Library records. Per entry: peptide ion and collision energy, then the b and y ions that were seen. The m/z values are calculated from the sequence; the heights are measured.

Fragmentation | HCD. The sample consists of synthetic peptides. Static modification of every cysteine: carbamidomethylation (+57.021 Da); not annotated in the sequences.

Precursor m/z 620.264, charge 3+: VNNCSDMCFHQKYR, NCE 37
[
175.1190|63 <y1>
214.1186|48 <b2>
328.1616|7 <b3>
338.1823|45 <y2>
366.2010|9 <y5²⁺>
466.2773|47 <y3>
519.7505|38 <y7²⁺>
585.2708|65 <y8²⁺>
594.3358|89 <y4>
642.7842|50 <y9²⁺>
686.3003|67 <y10²⁺>
731.3947|100 <y5>
766.3156|51 <y11²⁺>
823.3370|30 <y12²⁺>
878.4631|65 <y6>
880.3585|8 <y13²⁺>
1038.4938|69 <y7>
1169.5343|31 <y8>
1284.5613|25 <y9>
1371.5933|23 <y10>
]

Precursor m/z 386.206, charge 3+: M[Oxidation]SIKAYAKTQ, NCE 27
[
147.0764|29 <y1>
224.1317|6 <y4²⁺>
235.0747|8 <b2>
238.6305|1 <b4²⁺>
248.1241|47 <y2>
274.1490|1 <b5²⁺>
305.6634|13 <y5²⁺>
341.1819|4 <y6²⁺>
348.1588|12 <b3>
376.2191|53 <y3>
391.1993|2 <b7²⁺>
405.2294|81 <y7²⁺>
447.2562|100 <y4>
461.7715|19 <y8²⁺>
476.2537|2 <b4>
505.2875|24 <y9²⁺>
547.2908|5 <b5>
610.3195|35 <y5>
681.3566|41 <y6>
809.4516|7 <y7>
]

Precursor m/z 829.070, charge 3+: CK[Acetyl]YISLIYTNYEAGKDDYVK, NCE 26
[
147.1128|31 <y1>
246.1812|8 <y2>
331.1435|66 <b2>
409.2445|5 <y3>
460.7491|5 <b7²⁺>
494.2068|49 <b3>
524.2715|7 <y4>
594.2826|8 <y10²⁺>
607.2908|17 <b4>
651.3041|6 <y11²⁺>
694.3229|7 <b5>
701.8279|9 <y12²⁺>
767.3934|5 <y6>
783.3596|49 <y13²⁺>
807.4069|35 <b6>
824.4149|21 <y7>
839.9016|33 <y14²⁺>
895.4520|20 <y8>
896.4436|19 <y15²⁺>
920.4910|30 <b7>
939.9597|100 <y16²⁺>
996.5016|65 <y17²⁺>
1024.4945|27 <y9>
1078.0333|88 <y18²⁺>
1187.5579|20 <y10>
1301.6008|19 <y11>
1402.6486|17 <y12>
1565.7118|25 <y13>
]

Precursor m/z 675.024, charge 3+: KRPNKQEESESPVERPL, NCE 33
[
229.1547|13 <y2>
285.2033|19 <b2>
312.7007|5 <b5²⁺>
355.7134|39 <y6²⁺>
376.7299|22 <b6²⁺>
385.2558|11 <y3>
399.2294|8 <y7²⁺>
441.2512|23 <b7²⁺>
496.2990|8 <b4>
505.7725|35 <b8²⁺>
514.2984|18 <y4>
549.2885|21 <b9²⁺>
613.3668|18 <y5>
613.8098|30 <b10²⁺>
624.3940|16 <b5>
657.3259|39 <b11²⁺>
705.8522|4 <b12²⁺>
710.4196|100 <y6>
752.4526|6 <b6>
755.3864|3 <b13²⁺>
764.3861|2 <y13²⁺>
797.4516|50 <y7>
819.9077|3 <b14²⁺>
869.9340|4 <y15²⁺>
881.4952|4 <b7>
897.9583|3 <b15²⁺>
926.4942|16 <y8>
947.9845|1 <y16²⁺>
1010.5378|4 <b8>
1013.5262|23 <y9>
1142.5688|9 <y10>
1226.6124|3 <b10>
1271.6113|5 <y11>
1313.6444|2 <b11>
]

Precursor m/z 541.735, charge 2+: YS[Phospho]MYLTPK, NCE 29
[
147.1128|13 <y1>
244.1656|100 <y2>
331.0690|14 <b2>
345.2133|45 <y3>
458.2973|17 <y4>
462.1094|4 <b3>
621.3607|48 <y5>
625.1728|3 <b4>
752.4011|29 <y6>
919.3995|16 <y7>
]

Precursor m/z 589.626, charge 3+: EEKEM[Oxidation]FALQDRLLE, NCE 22
[
148.0604|100 <y1>
259.0925|19 <b2>
261.1445|17 <y2>
387.2112|16 <y6²⁺>
405.6706|7 <b6²⁺>
441.1891|36 <b7²⁺>
443.7533|17 <y7²⁺>
497.7311|14 <b8²⁺>
645.3566|37 <y5>
753.8665|37 <b12²⁺>
773.4152|71 <y6>
810.4085|41 <b13²⁺>
881.3710|15 <b7>
886.4993|49 <y7>
]

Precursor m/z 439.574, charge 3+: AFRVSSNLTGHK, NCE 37
[
147.1128|20 <y1>
188.1106|4 <b3²⁺>
219.1128|12 <b2>
221.6241|5 <y4²⁺>
278.1661|2 <y5²⁺>
281.1608|3 <b5²⁺>
284.1717|45 <y2>
341.1932|43 <y3>
375.2139|39 <b3>
381.6983|1 <b7²⁺>
442.2408|90 <y4>
474.2823|13 <b4>
549.8044|12 <y10²⁺>
555.3250|26 <y5>
561.3143|28 <b5>
623.3386|7 <y11²⁺>
648.3464|37 <b6>
669.3679|5 <y6>
756.3999|2 <y7>
762.3893|100 <b7>
843.4319|2 <y8>
875.4734|2 <b8>
942.5003|1 <y9>
]

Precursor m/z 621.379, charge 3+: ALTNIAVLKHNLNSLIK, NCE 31
[
147.1128|19 <y1>
185.1284|46 <b2>
187.1441|2 <y3²⁺>
260.1969|12 <y2>
286.1761|10 <b3>
373.2809|2 <y3>
400.2191|15 <b4>
460.3130|4 <y4>
469.7745|13 <y8²⁺>
513.3031|8 <b5>
533.8220|7 <y9²⁺>
574.3559|5 <y5>
584.3402|2 <b6>
590.3641|14 <y10²⁺>
639.8983|21 <y11²⁺>
675.4168|83 <y12²⁺>
687.4399|5 <y6>
701.9119|2 <b13²⁺>
731.9589|29 <y13²⁺>
788.9803|36 <y14²⁺>
801.4828|13 <y7>
839.5042|100 <y15²⁺>
896.0462|3 <y16²⁺>
938.5418|23 <y8>
1066.6367|6 <y9>
1179.7208|5 <y10>
1278.7892|2 <y11>
1349.8263|3 <y12>
]

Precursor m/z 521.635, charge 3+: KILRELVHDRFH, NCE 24
[
156.0768|38 <y1>
356.1697|100 <y5²⁺>
377.2527|12 <b6²⁺>
426.7869|38 <b7²⁺>
462.2459|12 <y7²⁺>
495.3164|62 <b8²⁺>
552.8298|12 <b9²⁺>
574.2732|50 <y4>
661.3598|75 <y10²⁺>
704.4146|25 <b11²⁺>
711.3322|50 <y5>
717.9019|75 <y11²⁺>
852.5665|38 <b7>
]

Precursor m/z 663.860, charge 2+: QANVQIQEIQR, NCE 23
[
175.1190|15 <y1>
200.1030|29 <b2>
303.1775|27 <y2>
314.1459|17 <b3>
413.2143|33 <b4>
416.2616|19 <y3>
457.7563|8 <y7²⁺>
507.2906|8 <y8²⁺>
541.2729|13 <b5>
545.3042|37 <y4>
564.3120|10 <y9²⁺>
599.8306|4 <y10²⁺>
654.3569|15 <b6>
673.3628|100 <y5>
782.4155|6 <b7>
786.4468|79 <y6>
911.4581|4 <b8>
914.5054|96 <y7>
1013.5738|23 <y8>
1024.5422|4 <b9>
1127.6167|38 <y9>
1152.6007|4 <b10>
1198.6538|4 <y10>
]

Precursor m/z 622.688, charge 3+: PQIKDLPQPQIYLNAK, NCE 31
[
147.1128|15 <y1>
218.1499|8 <y2>
226.1186|100 <b2>
291.6659|1 <b5²⁺>
332.1928|18 <y3>
339.2027|31 <b3>
348.2080|4 <b6²⁺>
396.7343|14 <b7²⁺>
445.2769|20 <y4>
460.7636|19 <b8²⁺>
467.2976|7 <b4>
473.7715|59 <y8²⁺>
509.2900|6 <b9²⁺>
573.3193|8 <b10²⁺>
582.3246|24 <b5>
586.3271|3 <y10²⁺>
608.3402|45 <y5>
629.8613|1 <b11²⁺>
642.8691|1 <y11²⁺>
695.4086|42 <b6>
711.3930|3 <b12²⁺>
721.4243|45 <y6>
764.4301|3 <y13²⁺>
792.4614|5 <b7>
820.9722|2 <y14²⁺>
849.4828|15 <y7>
920.5200|25 <b8>
946.5356|97 <y8>
1074.5942|1 <y9>
1171.6470|7 <y10>
]

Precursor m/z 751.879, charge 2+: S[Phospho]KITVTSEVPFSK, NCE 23
[
147.1128|7 <y1>
234.1448|11 <y2>
296.1006|13 <b2>
409.1847|36 <b3>
478.2660|100 <y4>
510.2323|6 <b4>
577.3344|18 <y5>
609.3008|13 <b5>
668.3796|12 <y12²⁺>
706.3770|7 <y6>
710.3484|6 <b6>
793.4091|24 <y7>
894.4567|100 <y8>
926.4230|8 <b8>
993.5251|33 <y9>
1025.4915|50 <b9>
1094.5729|97 <y10>
1207.6569|41 <y11>
]

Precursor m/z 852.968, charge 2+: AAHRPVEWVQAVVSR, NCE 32
[
175.1190|25 <y1>
280.1404|25 <b3>
436.2415|50 <b4>
587.8094|38 <b10²⁺>
623.3280|62 <b11²⁺>
672.8622|25 <b12²⁺>
761.4053|25 <b7>
944.5312|25 <y8>
1269.6949|100 <y11>
]